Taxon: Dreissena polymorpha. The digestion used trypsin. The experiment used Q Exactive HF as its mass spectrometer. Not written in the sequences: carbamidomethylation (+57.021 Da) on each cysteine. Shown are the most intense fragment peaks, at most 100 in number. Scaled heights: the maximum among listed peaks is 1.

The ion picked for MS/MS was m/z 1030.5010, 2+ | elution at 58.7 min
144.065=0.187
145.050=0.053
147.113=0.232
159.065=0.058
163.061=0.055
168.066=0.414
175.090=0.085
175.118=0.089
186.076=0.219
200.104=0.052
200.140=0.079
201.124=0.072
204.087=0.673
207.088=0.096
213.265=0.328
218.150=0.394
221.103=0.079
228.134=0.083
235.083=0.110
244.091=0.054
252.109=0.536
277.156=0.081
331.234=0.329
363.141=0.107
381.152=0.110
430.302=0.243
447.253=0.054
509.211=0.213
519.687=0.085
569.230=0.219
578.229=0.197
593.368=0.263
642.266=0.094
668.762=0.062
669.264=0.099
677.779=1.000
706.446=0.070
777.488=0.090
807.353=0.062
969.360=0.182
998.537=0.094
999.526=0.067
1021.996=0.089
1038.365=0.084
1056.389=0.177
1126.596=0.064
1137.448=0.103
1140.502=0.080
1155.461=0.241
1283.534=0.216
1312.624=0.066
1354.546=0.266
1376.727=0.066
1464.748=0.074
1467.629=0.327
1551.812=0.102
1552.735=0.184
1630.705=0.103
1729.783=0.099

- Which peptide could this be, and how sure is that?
  HNEQSEEDSVQALYVIAK (confident, 99%)

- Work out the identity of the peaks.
  b12++ 677.779, b2+ 252.109, y2+ 218.150, y3+ 331.234, b13+ 1467.629, b12+ 1354.546, y5+ 593.368, y4+ 430.302, b10+ 1155.461, y1+ 147.113, b10-H2O++ 569.230, b11+ 1283.534, b4+ 509.211, b10++ 578.229, b8+ 969.360, b9+ 1056.389, b2-NH3+ 235.083, b3+ 381.152, b3-H2O+ 363.141, b10-H2O+ 1137.448, b14+ 1630.705, y14+ 1551.812, b15+ 1729.783, b12-NH3++ 669.264, b11++ 642.266, y7+ 777.488, p-NH3++ 1021.996, b9-H2O++ 519.687, b9-H2O+ 1038.365, internal VQ 228.134, internal LY 277.156, y2-H2O+ 200.140, y13+ 1464.748, y2-NH3+ 201.124, y6+ 706.446, b12-H2O++ 668.762, b14-NH3++ 807.353, internal NE 244.091, internal QA 200.104

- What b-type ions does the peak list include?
  b2, b3, b4, b8, b9, b10, b11, b12, b13, b14 and b15.

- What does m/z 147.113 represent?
  The identity of the m/z 147.113 peak is y1+: the last residue (K), charge 1+.

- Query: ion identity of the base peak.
  m/z 677.779 is assigned as b12++, that is, the first 12 residues (HNEQSEEDSVQA), charge 2+.

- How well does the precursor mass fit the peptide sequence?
  Referenced to the computed m/z of 1030.5002, the error is +0.8 ppm.